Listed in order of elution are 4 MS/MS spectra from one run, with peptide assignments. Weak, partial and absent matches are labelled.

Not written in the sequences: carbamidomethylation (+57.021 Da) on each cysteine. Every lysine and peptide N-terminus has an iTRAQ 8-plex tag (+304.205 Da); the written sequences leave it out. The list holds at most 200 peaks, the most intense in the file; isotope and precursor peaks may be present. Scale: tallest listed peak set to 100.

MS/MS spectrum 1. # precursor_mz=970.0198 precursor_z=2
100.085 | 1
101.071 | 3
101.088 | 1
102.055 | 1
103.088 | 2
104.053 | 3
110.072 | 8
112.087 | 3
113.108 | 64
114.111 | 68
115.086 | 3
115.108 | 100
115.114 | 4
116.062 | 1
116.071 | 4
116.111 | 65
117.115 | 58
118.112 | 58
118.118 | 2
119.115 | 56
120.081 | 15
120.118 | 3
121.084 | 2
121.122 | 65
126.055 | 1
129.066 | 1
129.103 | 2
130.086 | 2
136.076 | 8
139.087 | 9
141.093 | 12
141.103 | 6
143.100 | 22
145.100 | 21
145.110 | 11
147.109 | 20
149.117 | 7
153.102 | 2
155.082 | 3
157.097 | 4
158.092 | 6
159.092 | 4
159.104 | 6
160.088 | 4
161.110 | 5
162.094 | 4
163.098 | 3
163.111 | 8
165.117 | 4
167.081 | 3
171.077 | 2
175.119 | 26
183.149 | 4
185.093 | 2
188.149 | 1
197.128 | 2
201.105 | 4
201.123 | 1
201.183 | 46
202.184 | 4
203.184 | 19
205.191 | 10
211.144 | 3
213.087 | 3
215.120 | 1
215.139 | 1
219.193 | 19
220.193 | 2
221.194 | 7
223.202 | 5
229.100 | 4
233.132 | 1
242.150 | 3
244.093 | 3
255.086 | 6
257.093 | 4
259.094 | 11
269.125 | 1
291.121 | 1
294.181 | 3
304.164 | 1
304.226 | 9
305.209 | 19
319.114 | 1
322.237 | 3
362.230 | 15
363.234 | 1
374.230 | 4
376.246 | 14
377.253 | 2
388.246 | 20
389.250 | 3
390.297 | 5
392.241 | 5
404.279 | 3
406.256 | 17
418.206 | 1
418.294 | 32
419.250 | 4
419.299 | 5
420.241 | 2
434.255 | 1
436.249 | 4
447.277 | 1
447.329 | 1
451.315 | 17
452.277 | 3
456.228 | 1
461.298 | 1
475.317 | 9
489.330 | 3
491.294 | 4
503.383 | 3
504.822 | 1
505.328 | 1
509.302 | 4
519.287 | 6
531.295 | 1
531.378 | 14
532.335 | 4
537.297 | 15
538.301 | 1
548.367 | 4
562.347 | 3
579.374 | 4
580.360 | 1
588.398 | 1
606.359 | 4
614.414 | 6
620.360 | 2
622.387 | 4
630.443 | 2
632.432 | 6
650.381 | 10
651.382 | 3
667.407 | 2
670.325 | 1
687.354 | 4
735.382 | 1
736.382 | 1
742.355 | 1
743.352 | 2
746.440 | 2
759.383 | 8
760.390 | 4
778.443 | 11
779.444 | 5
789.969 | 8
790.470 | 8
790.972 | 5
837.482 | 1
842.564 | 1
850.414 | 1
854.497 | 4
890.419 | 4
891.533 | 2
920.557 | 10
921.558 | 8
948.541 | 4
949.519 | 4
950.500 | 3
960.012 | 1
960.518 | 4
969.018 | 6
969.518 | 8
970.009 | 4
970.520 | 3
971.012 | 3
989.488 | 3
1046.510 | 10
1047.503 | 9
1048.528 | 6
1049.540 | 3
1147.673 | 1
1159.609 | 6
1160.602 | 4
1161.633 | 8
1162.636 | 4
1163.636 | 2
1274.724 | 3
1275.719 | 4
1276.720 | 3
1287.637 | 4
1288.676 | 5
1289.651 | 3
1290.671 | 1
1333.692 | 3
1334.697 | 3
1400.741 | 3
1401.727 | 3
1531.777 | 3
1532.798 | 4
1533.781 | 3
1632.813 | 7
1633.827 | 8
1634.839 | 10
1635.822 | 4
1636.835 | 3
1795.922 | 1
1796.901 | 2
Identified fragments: immonium Q = 101.071, immonium E = 102.055, immonium M = 104.053, immonium R-NH3 = 112.087, reporter ion = 113.108, reporter ion = 114.111, reporter ion = 115.108, reporter ion = 115.114, reporter ion = 116.111, reporter ion = 117.115, reporter ion = 118.112, reporter ion = 118.118, reporter ion = 119.115, reporter ion = 120.118, reporter ion = 121.122, y1-NH3 = 158.092, y1 = 175.119, y2 = 304.164, b1 = 406.256, y3 = 418.206, a2 = 509.302, b2-H2O = 519.287, y4 = 531.295, b2 = 537.297, b2 isotope = 538.301, a3 = 622.387, b3 = 650.381, b3 isotope = 651.382, y6-NH3 = 742.355, y6-NH3 isotope = 743.352, y6 = 759.383, y6 isotope = 760.390, b4 = 778.443, b4 isotope = 779.444, y7 = 890.419, b5 = 891.533, a6 = 920.557, a6 isotope = 921.558, b6 = 948.541, p-H2O++ = 960.012, p-NH3++ = 960.518, p++ = 969.018, p++ isotope = 969.518, y8 = 989.488, y9 = 1046.510, y10 = 1159.609, b8-NH3 = 1161.633, b8-NH3 isotope = 1162.636, b8-NH3 2nd isotope = 1163.636, b9 = 1275.719, b9 isotope = 1276.720, y11 = 1287.637, y12 = 1400.741, y13 = 1531.777
Rank 1: TMLQIGVMPMLNER via the M+2 peak
Estimated probability: 0.99
Calculated monoisotopic mass: 1936.0251 Da | Share of listed intensity explained: 50% | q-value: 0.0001 | Taxon: Homo sapiens

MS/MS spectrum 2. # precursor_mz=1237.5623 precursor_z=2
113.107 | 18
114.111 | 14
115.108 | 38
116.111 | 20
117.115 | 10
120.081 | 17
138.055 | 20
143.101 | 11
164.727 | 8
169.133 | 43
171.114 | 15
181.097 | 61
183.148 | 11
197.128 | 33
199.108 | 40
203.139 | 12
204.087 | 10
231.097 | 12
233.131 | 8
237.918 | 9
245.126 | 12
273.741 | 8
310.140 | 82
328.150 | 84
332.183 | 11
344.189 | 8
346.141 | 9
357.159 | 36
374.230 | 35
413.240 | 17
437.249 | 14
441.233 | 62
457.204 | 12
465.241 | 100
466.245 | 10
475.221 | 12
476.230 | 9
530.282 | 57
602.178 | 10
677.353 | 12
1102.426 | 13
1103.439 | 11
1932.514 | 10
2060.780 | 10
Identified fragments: reporter ion = 113.107, reporter ion = 114.111, reporter ion = 115.108, reporter ion = 116.111, reporter ion = 117.115, y2 = 203.139, int. PTE-H2O = 310.140, int. PTE = 328.150, y3 = 332.183, int. CPV = 357.159, a1 = 437.249, int. PTEL = 441.233, b1 = 465.241, b1 isotope = 466.245, int. FPTE = 475.221, y5 = 530.282, y6 = 677.353, b6 = 1102.426, b6 isotope = 1103.439
Rank 1: CPCCYGPLECPVFPTELA
Estimated probability: 0.75

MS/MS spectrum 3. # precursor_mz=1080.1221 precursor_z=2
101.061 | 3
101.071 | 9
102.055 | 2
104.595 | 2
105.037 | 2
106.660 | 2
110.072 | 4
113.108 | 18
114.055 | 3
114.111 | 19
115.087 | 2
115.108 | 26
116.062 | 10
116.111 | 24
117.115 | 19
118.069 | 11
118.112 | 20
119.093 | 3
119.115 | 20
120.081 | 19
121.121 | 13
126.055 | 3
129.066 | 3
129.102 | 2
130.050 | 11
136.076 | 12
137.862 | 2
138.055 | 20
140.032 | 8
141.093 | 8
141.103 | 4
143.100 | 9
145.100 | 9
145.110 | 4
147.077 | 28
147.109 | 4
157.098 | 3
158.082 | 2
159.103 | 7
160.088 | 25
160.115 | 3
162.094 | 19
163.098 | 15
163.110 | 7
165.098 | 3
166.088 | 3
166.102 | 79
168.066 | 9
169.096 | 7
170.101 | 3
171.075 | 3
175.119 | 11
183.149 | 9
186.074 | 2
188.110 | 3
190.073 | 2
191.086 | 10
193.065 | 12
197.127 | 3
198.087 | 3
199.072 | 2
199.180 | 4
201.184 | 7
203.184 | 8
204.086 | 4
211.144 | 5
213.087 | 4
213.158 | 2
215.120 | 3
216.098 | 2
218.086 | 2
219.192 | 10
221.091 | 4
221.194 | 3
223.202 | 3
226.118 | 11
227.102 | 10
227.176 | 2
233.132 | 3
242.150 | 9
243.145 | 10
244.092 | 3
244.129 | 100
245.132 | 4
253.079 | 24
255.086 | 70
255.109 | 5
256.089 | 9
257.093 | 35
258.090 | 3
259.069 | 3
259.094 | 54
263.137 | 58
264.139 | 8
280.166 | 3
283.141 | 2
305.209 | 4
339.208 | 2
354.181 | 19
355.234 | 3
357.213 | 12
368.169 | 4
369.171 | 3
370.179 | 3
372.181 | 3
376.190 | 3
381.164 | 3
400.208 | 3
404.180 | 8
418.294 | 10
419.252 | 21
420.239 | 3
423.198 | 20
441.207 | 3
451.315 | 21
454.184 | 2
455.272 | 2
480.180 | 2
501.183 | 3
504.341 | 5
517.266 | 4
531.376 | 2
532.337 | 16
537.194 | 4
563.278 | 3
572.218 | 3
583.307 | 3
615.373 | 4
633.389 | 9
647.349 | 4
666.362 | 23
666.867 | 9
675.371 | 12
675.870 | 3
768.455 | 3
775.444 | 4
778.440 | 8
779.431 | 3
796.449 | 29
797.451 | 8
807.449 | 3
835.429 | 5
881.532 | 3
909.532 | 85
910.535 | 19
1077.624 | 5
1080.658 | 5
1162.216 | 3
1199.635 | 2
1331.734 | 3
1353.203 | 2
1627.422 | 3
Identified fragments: immonium Q = 101.071, reporter ion = 113.108, reporter ion = 114.111, reporter ion = 115.108, reporter ion = 116.111, reporter ion = 117.115, reporter ion = 118.112, reporter ion = 119.115, reporter ion = 121.121, y1-H2O = 129.066, y1-NH3 = 130.050, immonium Y = 136.076, y1 = 147.077, y2-H2O = 226.118, y2-NH3 = 227.102, y2 = 244.129, y2 isotope = 245.132, int. LLQ = 355.234, y3 = 357.213, b1 = 419.252, int. PAGQS = 441.207, a2 = 504.341, b2 = 532.337, b3-H2O = 615.373, b3 = 633.389, a4 = 768.455, b4-H2O = 778.440, b4-NH3 = 779.431, b4 = 796.449, b4 isotope = 797.451, b5 = 909.532, b5 isotope = 910.535, b7 = 1077.624, b10-H2O = 1331.734
Rank 1: NITYLPAGQSVLLQLPQ
Estimated probability: 0.99
Calculated monoisotopic mass: 2158.2305 Da | Error: -0.4 ppm | Share of listed intensity explained: 38% | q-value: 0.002 | Taxon: Homo sapiens

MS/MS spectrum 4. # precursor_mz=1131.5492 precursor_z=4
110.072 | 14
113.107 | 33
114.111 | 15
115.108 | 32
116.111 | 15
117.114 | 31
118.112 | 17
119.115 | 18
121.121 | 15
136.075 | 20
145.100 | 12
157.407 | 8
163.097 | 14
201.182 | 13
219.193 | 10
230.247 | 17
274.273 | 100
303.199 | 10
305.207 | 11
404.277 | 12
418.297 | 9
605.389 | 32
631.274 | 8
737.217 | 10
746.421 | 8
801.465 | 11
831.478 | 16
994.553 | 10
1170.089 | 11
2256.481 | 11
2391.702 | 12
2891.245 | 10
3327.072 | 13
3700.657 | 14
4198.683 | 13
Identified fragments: immonium H = 110.072, reporter ion = 113.107, reporter ion = 114.111, reporter ion = 115.108, reporter ion = 116.111, reporter ion = 117.114, reporter ion = 118.112, reporter ion = 119.115, reporter ion = 121.121, immonium Y = 136.075, y3++ = 303.199, b1 = 404.277, y3 = 605.389, y5 = 831.478
Rank 1: VTCTVSTPDGAELDVDVVENHDGTFDIYYTAPEPGK via the M+3 peak
Estimated probability: 0.35
Next best: VTCTVSTPDGAELDVDVVEN[Deamidated]HDGTFDIYYTAPEPGK via the M+2 peak 0.25
Either deamidation, or the instrument picked a heavier isotope.

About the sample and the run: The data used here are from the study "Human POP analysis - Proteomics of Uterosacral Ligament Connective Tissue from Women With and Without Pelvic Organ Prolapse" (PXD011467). Source organism: Homo sapiens. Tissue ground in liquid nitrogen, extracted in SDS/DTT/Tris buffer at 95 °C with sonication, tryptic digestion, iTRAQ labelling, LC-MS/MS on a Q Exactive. The sample: material: uterosacral ligament connective tissue. The protease used was trypsin. Instrument: Q Exactive.